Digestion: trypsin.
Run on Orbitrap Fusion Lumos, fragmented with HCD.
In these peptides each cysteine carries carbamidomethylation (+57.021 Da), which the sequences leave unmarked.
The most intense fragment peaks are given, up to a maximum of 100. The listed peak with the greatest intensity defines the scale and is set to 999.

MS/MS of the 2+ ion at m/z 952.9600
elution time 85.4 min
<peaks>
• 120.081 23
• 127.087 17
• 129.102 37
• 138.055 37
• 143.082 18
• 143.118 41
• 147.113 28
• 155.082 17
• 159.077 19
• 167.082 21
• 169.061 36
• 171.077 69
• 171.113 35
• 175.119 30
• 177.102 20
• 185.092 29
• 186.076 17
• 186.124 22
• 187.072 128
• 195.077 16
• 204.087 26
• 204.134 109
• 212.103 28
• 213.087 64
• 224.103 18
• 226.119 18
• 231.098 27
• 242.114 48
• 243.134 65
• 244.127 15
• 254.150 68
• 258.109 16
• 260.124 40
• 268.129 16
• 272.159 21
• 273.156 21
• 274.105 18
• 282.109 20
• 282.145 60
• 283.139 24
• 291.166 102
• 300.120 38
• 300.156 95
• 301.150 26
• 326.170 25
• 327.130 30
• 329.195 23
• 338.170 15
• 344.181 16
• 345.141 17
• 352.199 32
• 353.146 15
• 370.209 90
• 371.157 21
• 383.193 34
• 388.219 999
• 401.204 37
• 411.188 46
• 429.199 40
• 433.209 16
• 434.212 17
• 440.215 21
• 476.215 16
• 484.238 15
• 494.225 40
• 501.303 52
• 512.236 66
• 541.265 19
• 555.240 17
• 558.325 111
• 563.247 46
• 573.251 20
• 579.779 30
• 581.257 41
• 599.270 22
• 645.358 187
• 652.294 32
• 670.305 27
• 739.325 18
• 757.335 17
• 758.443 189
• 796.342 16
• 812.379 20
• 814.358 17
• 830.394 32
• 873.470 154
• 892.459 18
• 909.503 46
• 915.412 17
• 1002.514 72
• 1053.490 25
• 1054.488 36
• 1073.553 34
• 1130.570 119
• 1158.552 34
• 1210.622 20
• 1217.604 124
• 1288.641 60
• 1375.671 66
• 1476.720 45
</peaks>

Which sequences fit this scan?
EGLETSASGAEDLSGLPSGK [0.99]

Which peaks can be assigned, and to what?
129.102,y1-H2O
143.118,int GL-CO
147.113,y1
159.077,a2
167.082,int PS-H2O
169.061,b2-H2O
171.113,int GL
185.092,int PS
186.124,y2-H2O
187.072,b2
204.134,y2
213.087,int ET-H2O
224.103,int PSG-H2O
231.098,int ET
242.114,int PSG
243.134,int LE
258.109,int GAE
260.124,int TSA
272.159,a3
273.156,y3-H2O
282.145,b3-H2O
291.166,y3
300.156,b3
326.170,int LET-H2O
344.181,int LET
345.141,int SGAE
370.209,y4-H2O
388.219,y4
401.204,a4
411.188,b4-H2O
429.199,b4
501.303,y5
512.236,b5-H2O
558.325,y6
599.270,b6-H2O
645.358,y7
670.305,b7-H2O
757.335,b8-H2O
758.443,y8
814.358,b9-H2O
873.470,y9
1002.514,y10
1073.553,y11
1130.570,y12
1217.604,y13
1288.641,y14
1375.671,y15
1476.720,y16

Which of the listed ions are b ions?
b2, b3 and b4.